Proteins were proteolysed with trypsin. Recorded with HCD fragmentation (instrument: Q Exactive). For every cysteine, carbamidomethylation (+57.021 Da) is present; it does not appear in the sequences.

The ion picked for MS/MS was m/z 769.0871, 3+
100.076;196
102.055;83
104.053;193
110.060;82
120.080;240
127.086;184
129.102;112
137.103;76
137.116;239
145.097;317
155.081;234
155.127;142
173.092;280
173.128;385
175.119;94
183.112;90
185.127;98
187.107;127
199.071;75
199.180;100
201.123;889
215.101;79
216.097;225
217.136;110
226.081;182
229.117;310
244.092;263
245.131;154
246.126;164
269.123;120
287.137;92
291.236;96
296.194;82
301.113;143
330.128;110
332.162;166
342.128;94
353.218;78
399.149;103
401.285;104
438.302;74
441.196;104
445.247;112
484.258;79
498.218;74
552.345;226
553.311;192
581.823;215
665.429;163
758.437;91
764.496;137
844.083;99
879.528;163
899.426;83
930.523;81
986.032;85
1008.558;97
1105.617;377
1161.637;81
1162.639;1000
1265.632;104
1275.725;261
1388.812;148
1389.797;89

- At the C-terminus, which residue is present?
  K, lysine.

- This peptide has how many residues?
  The peptide is 21 residues long.

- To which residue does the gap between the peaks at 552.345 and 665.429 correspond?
  Measured gap 113.084 versus residue mass 113.084: a match to leucine or isoleucine (L/I).

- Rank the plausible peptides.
  ATNEGLSLMLIGPEDVINFK[Label:13C(6)15N(2)]K[Label:13C(6)15N(2)] 0.99

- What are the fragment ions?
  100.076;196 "unassigned"
102.055;83 "imm E"
104.053;193 "imm M"
110.060;82 "unassigned"
120.080;240 "imm F"
127.086;184 "unassigned"
129.102;112 "unassigned"
137.103;76 "unassigned"
137.116;239 "y1-H2O+"
145.097;317 "a2+"
155.081;234 "b2-H2O+"
155.127;142 "y1+"
173.092;280 "b2+"
173.128;385 "internal-LS-CO"
175.119;94 "unassigned"
183.112;90 "internal-LS-H2O"
185.127;98 "unassigned"
187.107;127 "internal-DV-CO"
199.071;75 "unassigned"
199.180;100 "unassigned"
201.123;889 "internal-LS"
215.101;79 "internal-DV"
216.097;225 "internal-TN"
217.136;110 "internal-LM-CO"
226.081;182 "internal-NE-H2O"
229.117;310 "unassigned"
244.092;263 "internal-NE"
245.131;154 "internal-LM"
246.126;164 "unassigned"
269.123;120 "b3-H2O+"
287.137;92 "b3+"
291.236;96 "y2+"
296.194;82 "unassigned"
301.113;143 "internal-NEG"
330.128;110 "unassigned"
332.162;166 "internal-SLM"
342.128;94 "internal-PED"
353.218;78 "unassigned"
399.149;103 "b4-NH3+"
401.285;104 "unassigned"
438.302;74 "y3+"
441.196;104 "internal-PEDV"
445.247;112 "internal-LSLM"
484.258;79 "unassigned"
498.218;74 "unassigned"
552.345;226 "y4+"
553.311;192 "y9++"
581.823;215 "y10++"
665.429;163 "y5+"
758.437;91 "unassigned"
764.496;137 "y6+"
844.083;99 "unassigned"
879.528;163 "y7+"
899.426;83 "b9-H2O+"
930.523;81 "unassigned"
986.032;85 "unassigned"
1008.558;97 "y8+"
1105.617;377 "y9+"
1161.637;81 "unassigned"
1162.639;1000 "y10+"
1265.632;104 "unassigned"
1275.725;261 "y11+"
1388.812;148 "y12+"
1389.797;89 "unassigned"

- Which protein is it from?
  ATP-dependent RNA helicase DDX24 (DDX24, Q9GZR7), residues 681 to 701.